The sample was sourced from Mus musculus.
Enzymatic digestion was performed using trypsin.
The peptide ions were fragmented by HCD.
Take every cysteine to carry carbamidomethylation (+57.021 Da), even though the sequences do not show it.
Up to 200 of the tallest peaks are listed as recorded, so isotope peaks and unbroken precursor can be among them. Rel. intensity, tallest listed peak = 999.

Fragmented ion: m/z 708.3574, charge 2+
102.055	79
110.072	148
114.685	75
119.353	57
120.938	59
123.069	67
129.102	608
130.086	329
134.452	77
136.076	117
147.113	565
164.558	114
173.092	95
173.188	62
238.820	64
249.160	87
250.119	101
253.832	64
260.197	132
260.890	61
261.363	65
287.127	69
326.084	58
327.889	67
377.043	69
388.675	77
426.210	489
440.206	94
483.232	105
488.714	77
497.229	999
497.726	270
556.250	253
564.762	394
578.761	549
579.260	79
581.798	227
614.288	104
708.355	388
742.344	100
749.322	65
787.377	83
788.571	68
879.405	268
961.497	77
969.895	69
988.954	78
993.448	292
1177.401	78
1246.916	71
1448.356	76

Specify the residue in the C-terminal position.
Lysine, symbol K.

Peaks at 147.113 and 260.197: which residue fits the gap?
Difference 113.084, in line with leucine or isoleucine (L/I) (residue mass 113.084).

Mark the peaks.
- y1, 147.11
- y2, 260.20
- b5, 614.29
- b6, 742.34
- b7, 879.41
- b7++, 440.21
- b8, 993.45
- b8++, 497.23
- b9++, 578.76
- y1-H2O, 129.10
- y1-NH3, 130.09
- b8-NH3++, 488.71
- a2, 173.09
- precursor++, 708.36
- imm(E), 102.06
- imm(H), 110.07
- imm(Y), 136.08
- b8++ M+1, 497.73
- b9++ M+1, 579.26

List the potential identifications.
AEQERQHNYLK
Posterior probability: 95%